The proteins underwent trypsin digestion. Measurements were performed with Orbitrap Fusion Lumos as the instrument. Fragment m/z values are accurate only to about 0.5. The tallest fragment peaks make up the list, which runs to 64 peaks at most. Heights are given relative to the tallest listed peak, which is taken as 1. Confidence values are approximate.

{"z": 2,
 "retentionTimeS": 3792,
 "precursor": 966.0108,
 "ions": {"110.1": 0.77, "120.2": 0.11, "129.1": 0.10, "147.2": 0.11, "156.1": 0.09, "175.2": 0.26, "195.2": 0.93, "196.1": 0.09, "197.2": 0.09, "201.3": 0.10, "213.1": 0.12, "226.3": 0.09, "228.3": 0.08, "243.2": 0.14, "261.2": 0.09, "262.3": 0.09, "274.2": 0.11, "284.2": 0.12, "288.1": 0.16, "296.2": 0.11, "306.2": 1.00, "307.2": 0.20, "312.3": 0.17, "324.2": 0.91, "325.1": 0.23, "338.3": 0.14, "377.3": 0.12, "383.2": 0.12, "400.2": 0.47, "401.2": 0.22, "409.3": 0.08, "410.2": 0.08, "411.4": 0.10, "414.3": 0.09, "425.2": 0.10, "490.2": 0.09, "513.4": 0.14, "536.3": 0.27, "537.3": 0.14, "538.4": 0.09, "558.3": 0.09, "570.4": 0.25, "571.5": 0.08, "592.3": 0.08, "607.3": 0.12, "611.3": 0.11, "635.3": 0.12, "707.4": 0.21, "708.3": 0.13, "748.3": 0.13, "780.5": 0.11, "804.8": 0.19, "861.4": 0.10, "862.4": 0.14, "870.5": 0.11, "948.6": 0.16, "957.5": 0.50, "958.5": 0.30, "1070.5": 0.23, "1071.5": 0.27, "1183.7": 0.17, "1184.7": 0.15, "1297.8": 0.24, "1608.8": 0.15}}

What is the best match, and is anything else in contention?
{"HGEPDVLLLSYHGIPQR": "99%"}

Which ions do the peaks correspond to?
y1 = 175.2, y3 = 400.2, y4 = 513.4, y5 = 570.4, y6 = 707.4, y7 = 870.5, y8 = 957.5, y9 = 1070.5, y10 = 1183.7, y10(2+) = 592.3, b2 = 195.2, b3 = 324.2, b5 = 536.3, b6 = 635.3, b7 = 748.3, b8 = 861.4, y3-17 = 383.2, b3-18 = 306.2, a3 = 296.2, a6 = 607.3, y5 iso1 = 571.5, y8 iso1 = 958.5, y10 iso1 = 1184.7

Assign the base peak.
Ion: b3-18. m/z: 306.2. Corresponds to the first 3 residues (HGE), charge 1+ after loss of water.